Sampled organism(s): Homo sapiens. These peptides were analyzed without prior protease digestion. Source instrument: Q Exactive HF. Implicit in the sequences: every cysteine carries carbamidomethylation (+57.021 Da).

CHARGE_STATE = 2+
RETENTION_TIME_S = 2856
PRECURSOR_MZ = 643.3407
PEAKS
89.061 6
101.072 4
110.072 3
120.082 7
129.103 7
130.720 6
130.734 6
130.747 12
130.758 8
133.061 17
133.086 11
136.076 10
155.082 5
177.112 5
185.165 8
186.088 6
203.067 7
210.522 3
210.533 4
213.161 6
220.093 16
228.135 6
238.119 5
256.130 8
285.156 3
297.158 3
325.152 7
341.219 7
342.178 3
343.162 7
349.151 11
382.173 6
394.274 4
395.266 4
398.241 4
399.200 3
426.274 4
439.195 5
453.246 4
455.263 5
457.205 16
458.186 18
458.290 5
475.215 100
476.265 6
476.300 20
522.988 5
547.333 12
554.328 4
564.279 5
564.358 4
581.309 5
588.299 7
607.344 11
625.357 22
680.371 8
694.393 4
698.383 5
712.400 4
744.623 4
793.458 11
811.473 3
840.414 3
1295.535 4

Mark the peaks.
{"y1": 133.061, "y2": 220.093, "y5": 475.215, "y6": 588.299, "b2": 213.161, "b3": 341.219, "b4": 398.241, "b5": 455.263, "b6": 554.328, "b8": 698.383, "b9": 811.473, "y2-NH3": 203.067, "y5-H2O": 457.205, "y5-NH3": 458.186, "b8-H2O": 680.371, "b9-H2O": 793.458, "a2": 185.165, "internal PG": 155.082, "internal QG": 186.088, "internal VQ": 228.135, "internal PGT-H2O": 238.119, "internal PGT": 256.130, "internal VQG": 285.156, "internal VQGG": 342.178, "internal PGTS": 343.162, "imm Q": 101.072}

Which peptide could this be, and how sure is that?
#1 LVQGGVGSLPGTSN | 99%

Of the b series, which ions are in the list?
b2, b3, b4, b5, b6, b8 and b9.

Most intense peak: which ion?
The m/z 475.215 peak is y5, meaning the last 5 residues (PGTSN), charge 1+.

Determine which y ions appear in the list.
y1, y2, y5 and y6.